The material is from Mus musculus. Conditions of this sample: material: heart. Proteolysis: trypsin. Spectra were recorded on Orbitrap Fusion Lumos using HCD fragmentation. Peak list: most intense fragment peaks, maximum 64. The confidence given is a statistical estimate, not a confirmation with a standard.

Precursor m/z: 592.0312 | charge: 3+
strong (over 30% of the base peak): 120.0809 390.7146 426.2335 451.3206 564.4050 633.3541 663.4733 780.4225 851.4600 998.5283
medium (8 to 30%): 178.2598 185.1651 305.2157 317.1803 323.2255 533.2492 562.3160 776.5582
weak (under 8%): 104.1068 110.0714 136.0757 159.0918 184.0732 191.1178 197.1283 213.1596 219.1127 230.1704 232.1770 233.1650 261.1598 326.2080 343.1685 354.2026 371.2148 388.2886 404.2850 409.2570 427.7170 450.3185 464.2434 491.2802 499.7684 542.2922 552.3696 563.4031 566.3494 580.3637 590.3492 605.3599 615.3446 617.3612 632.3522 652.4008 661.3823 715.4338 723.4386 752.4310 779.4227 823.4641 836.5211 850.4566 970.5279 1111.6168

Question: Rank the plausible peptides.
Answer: (tmtpro)-GEAAFAFIVLK(tmtpro)
P(correct): 99%

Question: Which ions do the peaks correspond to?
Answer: immonium F 120.0809, internal-IV-CO 185.1651, internal-AF-CO 191.1178, internal-IV 213.1596, internal-AF 219.1127, internal-FI-CO 233.1650, internal-FI 261.1598, tag ion 305.2157, y1+ 451.3206, b2+ 491.2802, b3+ 562.3160, y2+ 564.4050, a4+ 605.3599, b4-H2O+ 615.3446, b4+ 633.3541, y3+ 663.4733, a5+ 752.4310, y4+ 776.5582, b5+ 780.4225, a6+ 823.4641, b6+ 851.4600, a7+ 970.5279, b7+ 998.5283, b8+ 1111.6168

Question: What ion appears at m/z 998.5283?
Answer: The peak at m/z 998.5283 belongs to b7+, i.e. the first 7 residues (GEAAFAF), charge 1+.

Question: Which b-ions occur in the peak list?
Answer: b2, b3, b4, b5, b6, b7 and b8.

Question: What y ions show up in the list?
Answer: y1, y2, y3 and y4.

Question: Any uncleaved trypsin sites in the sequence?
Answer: None were missed.